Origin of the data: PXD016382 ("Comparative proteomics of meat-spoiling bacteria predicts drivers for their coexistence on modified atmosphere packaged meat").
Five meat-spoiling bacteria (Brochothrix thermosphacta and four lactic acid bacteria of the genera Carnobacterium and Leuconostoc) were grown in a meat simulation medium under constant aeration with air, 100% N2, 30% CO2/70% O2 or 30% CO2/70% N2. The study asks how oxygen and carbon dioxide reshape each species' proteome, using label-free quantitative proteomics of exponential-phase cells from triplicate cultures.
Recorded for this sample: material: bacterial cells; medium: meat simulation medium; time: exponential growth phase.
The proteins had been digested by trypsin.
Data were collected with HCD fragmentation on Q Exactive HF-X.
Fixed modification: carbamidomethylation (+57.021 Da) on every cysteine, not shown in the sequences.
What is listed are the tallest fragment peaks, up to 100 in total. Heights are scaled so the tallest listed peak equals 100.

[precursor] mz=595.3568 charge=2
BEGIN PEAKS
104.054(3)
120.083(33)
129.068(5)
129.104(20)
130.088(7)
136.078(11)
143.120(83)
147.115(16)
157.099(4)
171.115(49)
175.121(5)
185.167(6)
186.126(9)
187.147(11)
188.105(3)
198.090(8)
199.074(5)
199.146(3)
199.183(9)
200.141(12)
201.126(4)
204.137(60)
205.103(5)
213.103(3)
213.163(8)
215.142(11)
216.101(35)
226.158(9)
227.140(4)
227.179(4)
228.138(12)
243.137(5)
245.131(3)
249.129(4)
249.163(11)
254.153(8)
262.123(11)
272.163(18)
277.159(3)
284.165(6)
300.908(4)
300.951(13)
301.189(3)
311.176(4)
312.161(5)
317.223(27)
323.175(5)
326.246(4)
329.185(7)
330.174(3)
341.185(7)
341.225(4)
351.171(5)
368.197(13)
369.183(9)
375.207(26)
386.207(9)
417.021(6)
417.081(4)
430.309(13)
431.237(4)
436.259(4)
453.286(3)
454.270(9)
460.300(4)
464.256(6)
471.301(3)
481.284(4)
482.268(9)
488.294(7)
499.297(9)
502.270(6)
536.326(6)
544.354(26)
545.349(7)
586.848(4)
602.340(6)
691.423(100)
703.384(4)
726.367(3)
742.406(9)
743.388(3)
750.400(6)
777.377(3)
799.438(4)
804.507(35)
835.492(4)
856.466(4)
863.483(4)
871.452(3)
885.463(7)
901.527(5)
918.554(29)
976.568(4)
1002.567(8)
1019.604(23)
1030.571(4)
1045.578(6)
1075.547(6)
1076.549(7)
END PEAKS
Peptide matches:
1. GLTNIFNLLGK: 0.99
Calculated mass: 1188.6867 Da
Precursor error: +10.4 ppm
Explained intensity: 74%
Bond coverage: 9 of 10
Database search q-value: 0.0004
From protein: Cellulose biosynthesis cyclic di-GMP-binding regulatory protein BcsB (RAK27_11115, A0AAW9K010)
Position in protein: 493-503
Protein's organism: Carnobacterium maltaromaticum
Order taken from the database: G1-L2
Matched peaks: imm F = 120.083 | y1-H2O = 129.104 | y1-NH3 = 130.088 | a2 = 143.120 | y1 = 147.115 | b2 = 171.115 | y2-H2O = 186.126 | internal LT-CO = 187.147 | internal TN-CO = 188.105 | internal TN-H2O = 198.090 | internal LL-CO = 199.183 | internal NI-CO = 200.141 | y2 = 204.137 | internal LT = 215.142 | internal TN = 216.101 | internal LL = 227.179 | internal NI = 228.138 | b3-H2O = 254.153 | internal FN = 262.123 | b3 = 272.163 | internal LTN-H2O = 311.176 | y3 = 317.223 | internal LTN = 329.185 | internal NLL = 341.225 | b4-H2O = 368.197 | b4-NH3 = 369.183 | internal NIF = 375.207 | b4 = 386.207 | y4 = 430.309 | a5 = 471.301 | b5-H2O = 481.284 | b5-NH3 = 482.268 | internal IFNL = 488.294 | b5 = 499.297 | y5 = 544.354 | p-NH3 2+ = 586.848 | y6 = 691.423 | b7-H2O = 742.406 | b7-NH3 = 743.388 | y7 = 804.507 | b8-NH3 = 856.466 | y8-NH3 = 901.527 | y8 = 918.554 | y9-NH3 = 1002.567 | y9 = 1019.604